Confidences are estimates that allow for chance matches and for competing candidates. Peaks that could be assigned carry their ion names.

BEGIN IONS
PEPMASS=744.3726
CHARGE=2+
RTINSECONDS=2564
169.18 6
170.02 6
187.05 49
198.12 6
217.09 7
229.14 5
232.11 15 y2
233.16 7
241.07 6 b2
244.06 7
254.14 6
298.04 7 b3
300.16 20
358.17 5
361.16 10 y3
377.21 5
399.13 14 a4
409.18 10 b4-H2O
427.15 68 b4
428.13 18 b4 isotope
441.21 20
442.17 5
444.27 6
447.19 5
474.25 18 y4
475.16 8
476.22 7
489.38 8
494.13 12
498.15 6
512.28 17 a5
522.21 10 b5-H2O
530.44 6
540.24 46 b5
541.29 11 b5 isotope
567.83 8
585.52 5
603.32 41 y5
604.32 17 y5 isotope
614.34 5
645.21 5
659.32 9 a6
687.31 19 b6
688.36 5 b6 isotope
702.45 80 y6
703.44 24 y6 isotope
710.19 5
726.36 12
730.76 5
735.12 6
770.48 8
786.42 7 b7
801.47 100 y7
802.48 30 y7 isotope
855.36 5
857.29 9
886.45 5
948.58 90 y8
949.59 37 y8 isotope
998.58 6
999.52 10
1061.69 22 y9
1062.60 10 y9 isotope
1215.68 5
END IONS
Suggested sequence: [Gln->pyro-Glu]-QEGELFVVELEGR (near certain, 99%)
Modified residues: cyclisation to pyroglutamate on the N-terminus
Calculated mass: 1486.7304 Da
Error: +0.2 ppm
Backbone bonds with an ion: 10 of 12
Precursor neutral mass: 1486.731 Da
Stretches of unproven order: Q1-E2, G12-R13

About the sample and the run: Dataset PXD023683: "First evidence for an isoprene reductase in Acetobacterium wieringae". Digest: trypsin. MS/MS on Orbitrap Fusion Lumos, fragmentation by HCD. Fragment m/z values are accurate only to about 0.5.